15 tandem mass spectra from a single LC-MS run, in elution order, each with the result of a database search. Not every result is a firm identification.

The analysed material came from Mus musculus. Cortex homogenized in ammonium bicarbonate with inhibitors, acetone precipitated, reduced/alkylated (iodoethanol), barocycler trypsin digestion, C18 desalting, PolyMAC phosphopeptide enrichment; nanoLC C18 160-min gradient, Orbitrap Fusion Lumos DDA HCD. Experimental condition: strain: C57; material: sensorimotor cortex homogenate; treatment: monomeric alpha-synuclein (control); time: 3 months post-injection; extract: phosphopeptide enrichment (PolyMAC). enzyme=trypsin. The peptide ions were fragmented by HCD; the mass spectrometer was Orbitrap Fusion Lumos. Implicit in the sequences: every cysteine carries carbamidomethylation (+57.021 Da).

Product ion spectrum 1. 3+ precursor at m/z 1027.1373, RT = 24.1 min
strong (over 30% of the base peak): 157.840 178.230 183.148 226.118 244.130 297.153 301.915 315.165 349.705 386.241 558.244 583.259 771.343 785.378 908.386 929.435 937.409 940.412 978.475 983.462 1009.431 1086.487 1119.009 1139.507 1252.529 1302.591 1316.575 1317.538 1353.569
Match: KDAVQQDGFNSLNTAHTTENHGTGNHSAQ (90%)
Mods: none; Elemental formula: C125H191N43O49; Calculated mass: 3078.3776 Da; Bonds covered: 7 of 28
Explained peaks: 226.12 = b2-H2O, 244.13 = b2, 297.15 = b3-H2O, 315.17 = b3, 771.34 = y8, 785.38 = b7, 908.39 = y9, 1086.49 = b20++, 1139.51 = y22-NH3++, 1252.53 = y12, 1353.57 = y13

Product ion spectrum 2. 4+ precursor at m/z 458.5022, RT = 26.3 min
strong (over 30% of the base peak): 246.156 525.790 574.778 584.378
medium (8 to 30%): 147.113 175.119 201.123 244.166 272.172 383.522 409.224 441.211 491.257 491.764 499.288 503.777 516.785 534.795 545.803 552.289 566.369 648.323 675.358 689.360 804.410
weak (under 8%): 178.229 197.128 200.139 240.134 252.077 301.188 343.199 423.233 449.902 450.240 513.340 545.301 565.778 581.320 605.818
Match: KLIGTAVPQRTS[+79.9663]PTGPK (80%); or KLIGTAVPQRT[+79.9663]SPTGPK (10%)
Explained peaks (first sequence): 147.11 = y1, 244.17 = y2, 301.19 = y3, 343.20 = internal IGTA, 383.52 = y10+++, 499.29 = y5, 513.34 = b5, 525.79 = y10-H3PO4++, 565.78 = y10-H2O++, 566.37 = b6-H2O, 574.78 = y10++, 584.38 = b6

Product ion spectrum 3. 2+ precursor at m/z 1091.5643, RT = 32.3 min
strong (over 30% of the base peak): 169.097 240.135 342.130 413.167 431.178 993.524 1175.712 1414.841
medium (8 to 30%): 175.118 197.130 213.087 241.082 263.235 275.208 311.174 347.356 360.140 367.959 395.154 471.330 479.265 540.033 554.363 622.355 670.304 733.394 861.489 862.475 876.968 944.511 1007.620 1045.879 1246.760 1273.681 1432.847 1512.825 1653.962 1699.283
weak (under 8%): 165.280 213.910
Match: [+42.0106]-SETAPAAPAAPAPVEKT[+79.9663]PVKK (90%)
Mods: acetylation on the N-terminus and phosphorylation on T17; Elemental formula: C94H157N24O33P; Calculated mass: 2181.1083 Da; Bonds covered: 6 of 20
Explained peaks: 169.10 = internal AP, 197.13 = internal PV, 240.14 = internal APA, 241.08 = b2-H2O, 275.21 = y2, 311.17 = internal APAA, 342.13 = b3-H2O, 360.14 = b3, 413.17 = b4-H2O, 431.18 = b4, 471.33 = y4, 479.27 = internal PAAPAA, 554.36 = y5-H3PO4, 622.36 = internal PAPVEK, 670.30 = b7, 1007.62 = y9-H3PO4, 1175.71 = y11-H3PO4, 1246.76 = y12-H3PO4, 1273.68 = y11, 1414.84 = y14-H3PO4, 1512.83 = y14, 1653.96 = y17-H3PO4

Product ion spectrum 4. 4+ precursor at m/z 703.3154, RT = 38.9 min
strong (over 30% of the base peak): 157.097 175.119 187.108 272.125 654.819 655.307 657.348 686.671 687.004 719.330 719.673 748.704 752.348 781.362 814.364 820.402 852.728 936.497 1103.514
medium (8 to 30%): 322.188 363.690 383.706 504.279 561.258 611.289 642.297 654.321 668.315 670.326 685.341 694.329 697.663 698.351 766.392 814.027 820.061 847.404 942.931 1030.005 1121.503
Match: GVDVS[+79.9663]VGSQHEDRKDSPIS[+79.9663]PHFTR (30%); or GVDVSVGSQHEDRKDS[+79.9663]PIS[+79.9663]PHFTR (30%); or GVDVSVGS[+79.9663]QHEDRKDSPIS[+79.9663]PHFTR (25%)
Explained peaks (first sequence): 157.10 = b2, 175.12 = y1, 272.13 = b3, 363.69 = y6-H3PO4++, 561.26 = y9++, 657.35 = y5, 752.35 = y12-NH3++, 814.03 = y20+++, 814.36 = y20+++ isotope, 936.50 = y8-H3PO4, 942.93 = y15-NH3++, 1103.51 = y9-H2O, 1121.50 = y9

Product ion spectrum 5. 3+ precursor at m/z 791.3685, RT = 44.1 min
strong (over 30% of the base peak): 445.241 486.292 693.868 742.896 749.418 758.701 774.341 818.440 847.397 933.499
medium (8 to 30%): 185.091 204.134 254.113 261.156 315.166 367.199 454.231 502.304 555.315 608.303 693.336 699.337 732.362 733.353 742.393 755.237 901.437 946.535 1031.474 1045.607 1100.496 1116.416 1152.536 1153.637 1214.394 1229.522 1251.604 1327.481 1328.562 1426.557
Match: RSS[+79.9663]DGGDGEGSELVKPLYPSNK (45%); or RS[+79.9663]SDGGDGEGSELVKPLYPSNK (40%)
Explained peaks (first sequence): 261.16 = y2, 445.24 = y4, 502.30 = internal KPLY, 608.30 = y5, 755.24 = b7, 758.70 = p-H3PO4+++, 818.44 = y7, 946.54 = y8, 1045.61 = y9, 1116.42 = b12-H3PO4, 1214.39 = b12, 1327.48 = b13, 1328.56 = b14-H3PO4, 1426.56 = b14

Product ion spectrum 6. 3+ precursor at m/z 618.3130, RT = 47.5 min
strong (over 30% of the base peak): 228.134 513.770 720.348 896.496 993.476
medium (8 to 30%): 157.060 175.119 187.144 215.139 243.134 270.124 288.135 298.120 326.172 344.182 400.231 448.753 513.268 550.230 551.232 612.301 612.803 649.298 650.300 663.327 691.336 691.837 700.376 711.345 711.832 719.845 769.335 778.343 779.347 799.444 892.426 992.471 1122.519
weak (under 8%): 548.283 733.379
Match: ASVSALTALS[+79.9663]CRRAGPR (30%); or AS[+79.9663]VSALTALSCRRAGPR (30%); or ASVS[+79.9663]ALTALSCRRAGPR (25%); or ASVSALT[+79.9663]ALSCRRAGPR (5%)
Explained peaks (first sequence): 175.12 = y1, 400.23 = y4, 612.30 = y10++, 649.30 = b12++

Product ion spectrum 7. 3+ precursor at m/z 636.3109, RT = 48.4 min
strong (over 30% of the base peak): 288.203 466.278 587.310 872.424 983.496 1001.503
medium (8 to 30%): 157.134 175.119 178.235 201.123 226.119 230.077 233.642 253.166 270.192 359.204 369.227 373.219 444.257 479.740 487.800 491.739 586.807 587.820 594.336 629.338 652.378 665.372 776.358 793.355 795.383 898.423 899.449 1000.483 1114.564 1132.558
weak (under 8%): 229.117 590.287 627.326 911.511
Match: EVYMGNVIQGGEGQAPTR isolated at M+1 (90%)
Mods: none; Elemental formula: C80H128N24O28S; Calculated mass: 1904.9051 Da; Bonds covered: 8 of 17
Explained peaks: 175.12 = y1, 201.12 = a2, 229.12 = b2, 373.22 = y3, 444.26 = y4, 491.74 = y10-H2O++, 629.34 = y6, 793.36 = b7, 872.42 = y9, 1000.48 = y10

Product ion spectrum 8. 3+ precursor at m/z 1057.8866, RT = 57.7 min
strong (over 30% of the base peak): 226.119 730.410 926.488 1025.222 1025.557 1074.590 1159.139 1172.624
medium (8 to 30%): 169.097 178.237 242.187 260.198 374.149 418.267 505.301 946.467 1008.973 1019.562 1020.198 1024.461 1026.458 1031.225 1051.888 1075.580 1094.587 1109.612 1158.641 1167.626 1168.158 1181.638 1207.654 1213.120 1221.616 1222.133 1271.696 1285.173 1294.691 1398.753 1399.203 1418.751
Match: MNQLLSRT[+79.9663]PALSPQRPLTTQQPQSGTLK (50%); or MNQLLS[+79.9663]RTPALSPQRPLTTQQPQSGTLK (40%)
Explained peaks (first sequence): 169.10 = internal PA, 226.12 = internal PQ, 242.19 = y2-H2O, 260.20 = y2, 374.15 = b3, 418.27 = y4, 505.30 = y5, 730.41 = y7, 926.49 = b8-H3PO4, 1024.46 = b8, 1025.22 = p-H3PO4+++, 1025.56 = p-H3PO4+++ isotope, 1051.89 = p-H2O+++, 1074.59 = y20++, 1094.59 = b10-H3PO4, 1172.62 = b21-H3PO4++, 1207.65 = b11-H3PO4, 1213.12 = b21-NH3++, 1221.62 = b21++, 1285.17 = b23-H3PO4++, 1294.69 = b12-H3PO4, 1398.75 = y13

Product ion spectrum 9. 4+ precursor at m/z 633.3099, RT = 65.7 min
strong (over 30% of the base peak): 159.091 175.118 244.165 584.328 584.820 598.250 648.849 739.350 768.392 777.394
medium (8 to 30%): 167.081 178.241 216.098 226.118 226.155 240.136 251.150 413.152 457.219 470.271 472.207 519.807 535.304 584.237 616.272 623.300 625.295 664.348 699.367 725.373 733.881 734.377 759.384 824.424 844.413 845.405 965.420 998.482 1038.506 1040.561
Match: GLLHGWSQSS[+79.9663]TEEVPRDVVPTR (65%); or GLLHGWSQSST[+79.9663]EEVPRDVVPTR (10%); or GLLHGWSQS[+79.9663]STEEVPRDVVPTR (10%); or another sequence or form (15%)
Explained peaks (first sequence): 159.09 = immonium W, 175.12 = y1, 470.27 = y8++, 519.81 = y9++, 584.33 = y10++, 648.85 = y11++, 664.35 = b6, 699.37 = y12++, 733.88 = y13-H3PO4++, 734.38 = y13-H3PO4++ isotope, 777.39 = y14-H3PO4++

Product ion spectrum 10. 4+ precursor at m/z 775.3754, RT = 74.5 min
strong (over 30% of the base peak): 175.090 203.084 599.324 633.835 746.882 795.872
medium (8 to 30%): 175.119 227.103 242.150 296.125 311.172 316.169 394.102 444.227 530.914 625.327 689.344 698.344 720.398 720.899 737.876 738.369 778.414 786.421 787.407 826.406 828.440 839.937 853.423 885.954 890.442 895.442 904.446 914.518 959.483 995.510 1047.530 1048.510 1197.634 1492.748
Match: S[+79.9663]LQTLPTDSSAFDTDTFCPPRPKPLAR (45%); or SLQT[+79.9663]LPTDSSAFDTDTFCPPRPKPLAR (5%); or another sequence or form (50%)
Explained peaks (first sequence): 175.12 = y1, 311.17 = b3-H3PO4, 720.40 = y12++, 720.90 = y12++ isotope, 828.44 = y14++, 885.95 = y15++, 959.48 = y16++

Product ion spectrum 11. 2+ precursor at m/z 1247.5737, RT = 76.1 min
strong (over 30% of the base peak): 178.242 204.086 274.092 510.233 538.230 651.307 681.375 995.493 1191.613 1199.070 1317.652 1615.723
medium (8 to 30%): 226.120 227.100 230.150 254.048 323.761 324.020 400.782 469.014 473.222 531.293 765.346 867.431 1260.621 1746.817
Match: LDDGHLNNSLGS[+79.9663]PVQADVYFPR (90%)
Mods: phosphorylation on S12; Elemental formula: C106H161N30O38P; Calculated mass: 2493.1326 Da; Bonds covered: 8 of 21
Explained peaks: 538.23 = b5, 651.31 = b6, 681.38 = y5, 765.35 = b7, 867.43 = y7, 995.49 = y8, 1191.61 = y10, 1260.62 = y11-H3PO4, 1317.65 = y12-H3PO4, 1615.72 = y14

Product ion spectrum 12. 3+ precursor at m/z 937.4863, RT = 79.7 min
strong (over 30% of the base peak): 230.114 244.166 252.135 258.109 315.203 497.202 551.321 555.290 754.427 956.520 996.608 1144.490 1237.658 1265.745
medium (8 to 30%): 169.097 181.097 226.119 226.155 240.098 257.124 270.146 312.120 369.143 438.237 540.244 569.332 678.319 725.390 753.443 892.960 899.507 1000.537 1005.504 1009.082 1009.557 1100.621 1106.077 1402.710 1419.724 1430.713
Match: QEAGQIS[+79.9663]PNRPTSVPTAPALSSIIAPK (60%); or another sequence or form (40%)
Explained peaks: 169.10 = internal AP, 226.16 = y2-H2O, 230.11 = a2, 240.10 = b2-H2O, 244.17 = y2, 252.14 = internal PTA-H2O, 257.12 = internal AGQ, 258.11 = b2, 270.15 = internal PTA, 312.12 = b3-NH3, 315.20 = y3, 369.14 = b4-NH3, 438.24 = internal PTAPA, 497.20 = b5-NH3, 551.32 = internal PTAPAL, 569.33 = internal PALSSI, 996.61 = y10, 1009.08 = y20++, 1144.49 = b10-NH3, 1265.75 = y13

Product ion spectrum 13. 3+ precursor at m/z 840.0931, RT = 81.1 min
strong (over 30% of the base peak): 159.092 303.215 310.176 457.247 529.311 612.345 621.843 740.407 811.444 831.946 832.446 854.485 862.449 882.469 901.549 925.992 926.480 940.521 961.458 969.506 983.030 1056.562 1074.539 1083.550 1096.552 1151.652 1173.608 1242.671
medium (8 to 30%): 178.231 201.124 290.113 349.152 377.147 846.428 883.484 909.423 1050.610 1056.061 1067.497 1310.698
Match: [-17.0265]-QVVFLQRPVTWNSAAQT[+79.9663]PERK (99%)
Mods: cyclisation to pyroglutamate on the N-terminus and phosphorylation on T17; Elemental formula: C110H173N32O34P; Calculated mass: 2517.2530 Da; Bonds covered: 9 of 20
Explained peaks: 159.09 = immonium W, 201.12 = internal VT, 303.22 = y2, 310.18 = b3, 457.25 = b4, 529.31 = y4, 612.35 = y5-H3PO4, 740.41 = y6-H3PO4, 811.44 = y7-H3PO4, 831.95 = b15-H2O++, 832.45 = b15-NH3++, 854.49 = b7, 882.47 = y8-H3PO4, 909.42 = y7, 925.99 = y16-H3PO4++, 969.51 = y9-H3PO4, 1050.61 = b9, 1056.06 = y18-H3PO4++, 1056.56 = y18-H3PO4++ isotope, 1067.50 = y9, 1083.55 = y10-H3PO4, 1096.55 = y18-NH3++, 1151.65 = b10

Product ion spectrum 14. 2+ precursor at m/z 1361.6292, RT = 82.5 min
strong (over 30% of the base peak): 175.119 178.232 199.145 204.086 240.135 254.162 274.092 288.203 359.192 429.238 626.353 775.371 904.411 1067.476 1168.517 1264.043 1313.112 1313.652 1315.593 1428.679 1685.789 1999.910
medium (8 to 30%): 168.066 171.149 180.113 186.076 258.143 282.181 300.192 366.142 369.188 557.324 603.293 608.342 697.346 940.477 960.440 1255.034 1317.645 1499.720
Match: VVTEKS[+79.9663]PTDWALFTYEGNSNDIR (95%)
Mods: phosphorylation on S6; Elemental formula: C117H177N30O43P; Calculated mass: 2721.2323 Da; Bonds covered: 14 of 22
Explained peaks: 171.15 = a2, 175.12 = y1, 199.15 = b2, 240.14 = internal EK-H2O, 258.14 = internal EK, 282.18 = b3-H2O, 288.20 = y2, 300.19 = b3, 359.19 = internal TEK, 429.24 = b4, 557.32 = b5, 626.35 = b6-H3PO4, 775.37 = y7, 904.41 = y8, 1067.48 = y9, 1168.52 = y10, 1315.59 = y11, 1428.68 = y12, 1499.72 = y13, 1685.79 = y14

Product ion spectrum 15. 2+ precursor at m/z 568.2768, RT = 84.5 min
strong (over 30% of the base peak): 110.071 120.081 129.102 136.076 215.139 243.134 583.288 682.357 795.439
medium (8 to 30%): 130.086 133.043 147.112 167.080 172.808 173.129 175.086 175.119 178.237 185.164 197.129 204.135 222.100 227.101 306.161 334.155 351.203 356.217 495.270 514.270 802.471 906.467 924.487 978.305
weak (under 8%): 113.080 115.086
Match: LELVS[+79.9663]YFGK (99%)
Mods: phosphorylation on S5; Elemental formula: C51H79N10O17P; Calculated mass: 1134.5362 Da; Bonds covered: 6 of 8
Explained peaks: 120.08 = immonium F, 129.10 = y1-H2O, 130.09 = y1-NH3, 136.08 = immonium Y, 147.11 = y1, 204.14 = y2, 215.14 = a2, 243.13 = b2, 351.20 = y3, 356.22 = b3, 514.27 = y4, 583.29 = y5-H3PO4, 682.36 = y6-H3PO4, 795.44 = y7-H3PO4, 924.49 = y8-H3PO4